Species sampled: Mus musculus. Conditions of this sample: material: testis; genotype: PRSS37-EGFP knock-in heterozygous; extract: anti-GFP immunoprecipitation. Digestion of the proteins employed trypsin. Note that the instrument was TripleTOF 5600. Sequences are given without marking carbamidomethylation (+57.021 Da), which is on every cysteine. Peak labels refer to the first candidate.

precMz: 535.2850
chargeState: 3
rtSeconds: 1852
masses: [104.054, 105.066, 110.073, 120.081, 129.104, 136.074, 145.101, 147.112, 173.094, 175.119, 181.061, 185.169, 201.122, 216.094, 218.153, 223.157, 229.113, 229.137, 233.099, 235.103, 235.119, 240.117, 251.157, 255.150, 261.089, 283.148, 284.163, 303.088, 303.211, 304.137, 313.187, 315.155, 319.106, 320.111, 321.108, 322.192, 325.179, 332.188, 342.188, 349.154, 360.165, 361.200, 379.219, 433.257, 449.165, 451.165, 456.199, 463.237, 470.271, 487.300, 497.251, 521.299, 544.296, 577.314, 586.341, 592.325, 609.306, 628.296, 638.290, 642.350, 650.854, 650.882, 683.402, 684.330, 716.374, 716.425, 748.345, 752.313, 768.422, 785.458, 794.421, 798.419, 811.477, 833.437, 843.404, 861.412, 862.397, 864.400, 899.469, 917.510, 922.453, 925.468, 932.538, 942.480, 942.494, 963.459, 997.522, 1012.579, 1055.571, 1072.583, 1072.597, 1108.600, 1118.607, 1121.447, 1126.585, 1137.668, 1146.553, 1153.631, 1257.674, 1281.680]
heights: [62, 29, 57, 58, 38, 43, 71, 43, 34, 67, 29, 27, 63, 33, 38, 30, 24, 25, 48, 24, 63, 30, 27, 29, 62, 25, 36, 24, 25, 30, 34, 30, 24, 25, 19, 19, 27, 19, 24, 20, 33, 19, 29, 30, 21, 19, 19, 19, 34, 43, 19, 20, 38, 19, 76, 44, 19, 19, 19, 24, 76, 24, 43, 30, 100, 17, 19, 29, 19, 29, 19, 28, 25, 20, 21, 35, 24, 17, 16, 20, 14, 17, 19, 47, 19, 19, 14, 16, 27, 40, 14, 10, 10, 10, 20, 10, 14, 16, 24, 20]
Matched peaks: 175.119 (y1) | 303.211 (y2) | 487.300 (y4) | 1072.597 (y9) | 586.341 (y10^2+) | 650.854 (y11^2+) | 716.374 (y12^2+) | 173.094 (b2) | 304.137 (b3) | 470.271 (y4-17) | 683.402 (y6-17) | 942.494 (y8-17) | 1055.571 (y9-17) | 642.350 (y11-17^2+) | 313.187 (internal PSK) | 342.188 (internal QGR) | 104.054 (imm M)
Likeliest peptide: TAMEVLMQGRPSKR
Probability correct: 99%
Could also be: none
Explained intensity: 24%
Cleavages seen: 7 of 13
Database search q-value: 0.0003
Taxon: Mus musculus